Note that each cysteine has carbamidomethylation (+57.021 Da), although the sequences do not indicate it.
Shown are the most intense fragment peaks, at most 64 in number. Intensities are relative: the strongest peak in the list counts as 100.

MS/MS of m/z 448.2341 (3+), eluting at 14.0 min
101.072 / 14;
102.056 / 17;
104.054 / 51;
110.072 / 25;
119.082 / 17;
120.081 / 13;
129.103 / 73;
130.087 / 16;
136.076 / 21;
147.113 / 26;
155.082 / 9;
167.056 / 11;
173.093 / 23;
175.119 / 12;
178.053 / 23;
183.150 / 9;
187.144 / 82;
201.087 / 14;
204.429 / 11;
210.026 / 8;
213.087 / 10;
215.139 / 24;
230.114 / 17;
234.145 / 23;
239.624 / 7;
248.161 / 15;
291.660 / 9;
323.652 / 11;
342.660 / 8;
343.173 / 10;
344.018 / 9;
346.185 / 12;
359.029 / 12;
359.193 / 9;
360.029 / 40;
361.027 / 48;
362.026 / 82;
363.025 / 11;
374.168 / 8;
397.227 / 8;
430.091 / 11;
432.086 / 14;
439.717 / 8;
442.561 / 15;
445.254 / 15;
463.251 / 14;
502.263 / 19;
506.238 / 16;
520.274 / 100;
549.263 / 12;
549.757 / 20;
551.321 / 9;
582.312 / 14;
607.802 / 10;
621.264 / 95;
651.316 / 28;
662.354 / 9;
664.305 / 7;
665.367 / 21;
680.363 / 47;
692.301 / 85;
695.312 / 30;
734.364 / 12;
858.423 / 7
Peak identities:
y1	175.119
y3	346.185
y4	445.254
y5	582.312
y5++	291.660
y7	858.423
y10++	607.802
y9-H2O++	549.263
y9-NH3++	549.757
precursor-NH3+++	442.561
imm. Q	101.072
imm. E	102.056
imm. H	110.072
imm. F	120.081
Putative peptide: KVQEFEHVNGR
Certainty: 0.90
PTMs: none; Molecular formula: C58H91N19O18; Precursor mass error: +1.1 ppm; Matched intensity: 13%; Protein match: Chromodomain-helicase-DNA-binding protein 4 (CHD4, Q14839); Location: 1505-1515; Protein's organism: Homo sapiens; Stretches of unproven order: V2-E4, F5-E6, N9-G10
Likely co-fragmented peptide: ARDYDAMGSQTK (3+), giving y1 147.113, y2 248.161, b3 343.173, y4 463.251, b4 506.238, y5 520.274, b5 621.264, y6 651.316, b6 692.301

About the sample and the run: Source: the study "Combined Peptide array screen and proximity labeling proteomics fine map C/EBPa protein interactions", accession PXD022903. Organism(s): Homo sapiens. Experimental condition: strain: NB4; material: cells; genotype: BirA* ligase only (control); extract: neutravidin pulldown of biotinylated proteins; method: BioID, label-free DDA, Q Exactive HF-X. The proteins underwent trypsin digestion. Precursors were fragmented using HCD.